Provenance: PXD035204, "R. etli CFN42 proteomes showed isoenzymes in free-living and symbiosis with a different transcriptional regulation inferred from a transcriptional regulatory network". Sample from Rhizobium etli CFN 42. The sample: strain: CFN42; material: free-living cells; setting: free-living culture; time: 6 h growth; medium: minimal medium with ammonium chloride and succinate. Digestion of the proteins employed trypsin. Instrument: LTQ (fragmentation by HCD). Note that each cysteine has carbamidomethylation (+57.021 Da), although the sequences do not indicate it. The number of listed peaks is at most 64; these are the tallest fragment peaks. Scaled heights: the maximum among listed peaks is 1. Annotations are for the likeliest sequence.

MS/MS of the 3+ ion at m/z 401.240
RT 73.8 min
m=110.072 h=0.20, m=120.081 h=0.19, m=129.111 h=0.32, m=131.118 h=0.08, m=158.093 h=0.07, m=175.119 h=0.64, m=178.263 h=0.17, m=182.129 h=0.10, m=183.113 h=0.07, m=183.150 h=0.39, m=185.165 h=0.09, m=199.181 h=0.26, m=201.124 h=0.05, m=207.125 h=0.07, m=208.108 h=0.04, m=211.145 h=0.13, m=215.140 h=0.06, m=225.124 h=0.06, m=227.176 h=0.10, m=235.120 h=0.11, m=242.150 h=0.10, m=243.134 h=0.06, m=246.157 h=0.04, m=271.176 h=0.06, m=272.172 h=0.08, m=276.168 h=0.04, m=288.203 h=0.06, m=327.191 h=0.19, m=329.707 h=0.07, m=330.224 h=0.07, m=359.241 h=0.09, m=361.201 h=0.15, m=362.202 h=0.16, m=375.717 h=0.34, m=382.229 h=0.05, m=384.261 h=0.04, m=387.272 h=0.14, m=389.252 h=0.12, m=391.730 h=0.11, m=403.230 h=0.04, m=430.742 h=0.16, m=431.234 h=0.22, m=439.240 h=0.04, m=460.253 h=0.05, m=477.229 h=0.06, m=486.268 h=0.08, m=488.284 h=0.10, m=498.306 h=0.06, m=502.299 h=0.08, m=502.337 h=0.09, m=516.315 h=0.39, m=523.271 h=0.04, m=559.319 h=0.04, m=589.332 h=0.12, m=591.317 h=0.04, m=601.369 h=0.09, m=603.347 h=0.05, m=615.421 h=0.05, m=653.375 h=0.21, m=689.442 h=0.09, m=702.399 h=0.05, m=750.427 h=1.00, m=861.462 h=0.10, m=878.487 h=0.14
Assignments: 110.072 = immonium H | 158.093 = y1-NH3 | 175.119 = y1 | 183.150 = a2 | 199.181 = LI-CO internal | 207.125 = PH-CO internal | 211.145 = b2 | 227.176 = LI internal | 235.120 = PH internal | 242.150 = IQ internal | 271.176 = y2-NH3 | 288.203 = y2 | 327.191 = y5^2 | 375.717 = y6^2 | 387.272 = y3 | 430.742 = y7-H2O^2 | 431.234 = y7-NH3^2 | 498.306 = y4-H2O | 516.315 = y4 | 653.375 = y5 | 750.427 = y6 | 861.462 = y7-NH3 | 878.487 = y7
Proposed peptide: PLIQPHEVLR
Reliability: 0.99
Mods: none
Calculated monoisotopic mass: 1200.6979 Da
Matched intensity: 60%
Organism: Rhizobium etli
Neutral mass: 1200.698 Da
Order taken from the database: P1-L2